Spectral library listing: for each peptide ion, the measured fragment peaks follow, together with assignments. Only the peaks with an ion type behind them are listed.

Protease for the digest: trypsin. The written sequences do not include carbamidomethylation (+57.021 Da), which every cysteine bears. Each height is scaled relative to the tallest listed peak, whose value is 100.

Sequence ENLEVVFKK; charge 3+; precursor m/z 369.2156
- 120.08(29%) <F immonium>
- 226.09(36%) <b2-H2O>
- 257.20(13%) <y2-H2O>
- 275.21(60%) <y2>
- 339.17(18%) <b3-H2O>
- 357.17(14%) <b3>
- 366.23(34%) <y6-H2O 2+>
- 375.24(13%) <y6 2+>
- 422.28(100%) <y3>
- 521.35(55%) <y4>
- 620.41(23%) <y5>
Est. probability: 0.99